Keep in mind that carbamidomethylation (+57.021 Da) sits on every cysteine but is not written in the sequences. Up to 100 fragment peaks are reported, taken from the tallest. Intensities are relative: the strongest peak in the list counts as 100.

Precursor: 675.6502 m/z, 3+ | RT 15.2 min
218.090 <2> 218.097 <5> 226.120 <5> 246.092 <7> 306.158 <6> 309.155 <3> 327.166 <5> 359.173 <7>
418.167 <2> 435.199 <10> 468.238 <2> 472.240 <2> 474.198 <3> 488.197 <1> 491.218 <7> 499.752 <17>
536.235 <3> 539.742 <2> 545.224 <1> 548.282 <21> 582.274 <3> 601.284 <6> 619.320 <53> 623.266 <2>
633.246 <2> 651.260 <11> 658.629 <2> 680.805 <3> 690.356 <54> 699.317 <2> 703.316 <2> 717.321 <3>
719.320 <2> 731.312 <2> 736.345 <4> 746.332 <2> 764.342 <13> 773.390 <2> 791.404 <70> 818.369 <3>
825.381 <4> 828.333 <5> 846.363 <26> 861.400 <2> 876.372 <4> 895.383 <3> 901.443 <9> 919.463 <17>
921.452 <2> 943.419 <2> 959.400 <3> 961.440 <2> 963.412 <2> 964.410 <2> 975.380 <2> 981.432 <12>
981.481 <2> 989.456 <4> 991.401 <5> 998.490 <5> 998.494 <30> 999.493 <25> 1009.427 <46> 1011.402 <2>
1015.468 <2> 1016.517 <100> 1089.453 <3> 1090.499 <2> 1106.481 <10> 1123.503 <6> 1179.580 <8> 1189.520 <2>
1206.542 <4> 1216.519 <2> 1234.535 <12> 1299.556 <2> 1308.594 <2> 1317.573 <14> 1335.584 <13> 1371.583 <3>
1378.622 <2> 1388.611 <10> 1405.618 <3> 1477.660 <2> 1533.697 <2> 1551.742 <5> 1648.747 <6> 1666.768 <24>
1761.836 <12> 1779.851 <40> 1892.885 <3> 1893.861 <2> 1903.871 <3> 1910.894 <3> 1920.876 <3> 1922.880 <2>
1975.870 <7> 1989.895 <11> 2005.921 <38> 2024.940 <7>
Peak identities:
218.097,a2
226.120,PQ internal
246.092,b2
306.158,y2
309.155,PQT-H2O internal
327.166,PQT internal
359.173,b3
435.199,y3
472.240,IDKD internal
474.198,b4
488.197,DKDE internal
499.752,y9-H2O 2+
536.235,KDEY internal
545.224,b9-NH3 2+
548.282,y4
619.320,y5
690.356,y6
699.317,b6-H2O
703.316,y12-H2O 2+
717.321,b6
773.390,y7-H2O
791.404,y7
818.369,a7
825.381,y14-NH3 2+
846.363,b7
919.463,y8
981.432,a8
999.493,y9-NH3
1009.427,b8
1016.517,y9
1089.453,b9-NH3
1106.481,b9
1179.580,y10
1206.542,a10
1216.519,b10-H2O
1234.535,b10
1317.573,b11-H2O
1335.584,b11
1388.611,b12-H2O
1477.660,b13
1551.742,y13
1648.747,y14-H2O
1666.768,y14
1761.836,y15-H2O
1779.851,y15
1892.885,y16-H2O
1893.861,y16-NH3
1910.894,y16
2024.940,precursor
Rank 1: NMIDKDEYPQTAAIEMR
Match confidence: 0.99
Molecular formula: C85H137N23O30S2 | Calculated monoisotopic mass: 2023.9343 Da | Error: -2.7 ppm | Matched intensity: 74% | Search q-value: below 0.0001 | Species: Akkermansia muciniphila | Measured neutral mass: 2023.929 Da | Residues the ladder does not order: K5-D6, M16-R17

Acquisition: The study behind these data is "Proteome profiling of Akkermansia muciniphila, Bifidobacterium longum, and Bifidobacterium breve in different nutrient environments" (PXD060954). The sample was taken from Akkermansia muciniphila ATCC BAA-835. Conditions of this sample: strain: ATCC BAA-835; treatment: monoculture; medium: BHI base medium; material: cell pellet; time: 24 h. The peptides come from proteins digested with trypsin. Spectrometer: timsTOF Pro.